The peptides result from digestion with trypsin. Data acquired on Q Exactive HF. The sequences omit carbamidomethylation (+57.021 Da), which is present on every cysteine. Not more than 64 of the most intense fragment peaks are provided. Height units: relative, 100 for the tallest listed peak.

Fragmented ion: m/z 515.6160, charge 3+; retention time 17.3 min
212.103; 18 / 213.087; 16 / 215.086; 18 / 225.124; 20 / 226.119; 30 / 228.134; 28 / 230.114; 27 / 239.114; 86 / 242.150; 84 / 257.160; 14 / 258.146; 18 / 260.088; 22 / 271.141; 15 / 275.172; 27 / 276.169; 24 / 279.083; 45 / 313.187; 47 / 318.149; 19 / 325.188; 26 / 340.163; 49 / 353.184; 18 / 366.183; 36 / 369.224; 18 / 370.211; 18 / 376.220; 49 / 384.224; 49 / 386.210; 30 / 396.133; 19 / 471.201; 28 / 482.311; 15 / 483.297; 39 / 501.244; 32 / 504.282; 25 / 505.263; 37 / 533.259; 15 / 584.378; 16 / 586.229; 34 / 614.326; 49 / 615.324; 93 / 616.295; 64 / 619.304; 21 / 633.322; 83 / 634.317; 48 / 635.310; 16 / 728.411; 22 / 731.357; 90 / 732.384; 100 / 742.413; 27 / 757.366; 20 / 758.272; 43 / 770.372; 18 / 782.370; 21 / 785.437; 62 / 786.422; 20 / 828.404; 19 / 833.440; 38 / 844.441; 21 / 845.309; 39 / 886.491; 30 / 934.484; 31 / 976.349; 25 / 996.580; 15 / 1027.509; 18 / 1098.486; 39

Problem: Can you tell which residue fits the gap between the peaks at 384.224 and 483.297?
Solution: Subtraction gives 99.073, which matches the residue mass of valine (V) (99.068).

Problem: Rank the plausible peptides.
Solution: LQAAVQTTVQETQK
Probability correct: 99%

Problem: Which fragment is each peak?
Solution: 275.172 y2+, 376.220 y3+, 505.263 y4+, 633.322 y5+, 732.384 y6+, 833.440 y7+, 934.484 y8+, 242.150 b2+, 313.187 b3+, 384.224 b4+, 483.297 b5+, 257.160 y2-H2O+, 258.146 y2-NH3+, 616.295 y5-NH3+, 225.124 b2-NH3+, 271.141 internal-QAA, 370.211 internal-QAAV

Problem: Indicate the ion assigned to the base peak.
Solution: That peak, m/z 732.384, is y6+: the last 6 residues (VQETQK), charge 1+.